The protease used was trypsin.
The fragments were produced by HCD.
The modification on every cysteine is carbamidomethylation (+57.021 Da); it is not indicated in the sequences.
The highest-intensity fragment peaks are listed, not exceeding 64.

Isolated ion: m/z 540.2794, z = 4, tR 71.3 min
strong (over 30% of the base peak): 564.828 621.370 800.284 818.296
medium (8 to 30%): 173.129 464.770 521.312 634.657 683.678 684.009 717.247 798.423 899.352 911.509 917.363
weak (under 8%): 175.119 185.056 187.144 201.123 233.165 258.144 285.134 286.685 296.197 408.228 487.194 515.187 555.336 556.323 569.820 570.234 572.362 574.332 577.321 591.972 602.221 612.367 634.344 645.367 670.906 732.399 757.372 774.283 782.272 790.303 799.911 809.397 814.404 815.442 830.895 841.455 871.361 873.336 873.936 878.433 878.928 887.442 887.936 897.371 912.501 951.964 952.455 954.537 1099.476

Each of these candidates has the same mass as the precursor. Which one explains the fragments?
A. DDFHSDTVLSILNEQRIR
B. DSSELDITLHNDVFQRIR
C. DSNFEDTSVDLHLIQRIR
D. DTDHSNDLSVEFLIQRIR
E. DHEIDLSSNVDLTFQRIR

A fits best.

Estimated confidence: confident, 99%
Fragment assignments: 564.83: y(9)^2, 621.37: y(10)^2, 818.30: b(7), 800.28: b(7)-H2O, 464.77: y(7)^2, 521.31: y(8)^2, 899.35: b(8)-H2O, 917.36: b(8), 173.13: int. TV-CO, 717.25: b(6), 911.51: y(7)-NH3, 798.42: y(6)-NH3, 175.12: y(1), 515.19: b(4), 201.12: int. TV, 408.23: y(6)^2, 487.19: a(4), 612.37: y(10)-H2O^2, 602.22: b(5), 286.69: y(4)^2, 555.34: y(4)-NH3, 670.91: y(11)^2, 285.13: int. FH, 815.44: y(6), 572.36: y(4), 1099.48: b(10)-H2O, 790.30: a(7)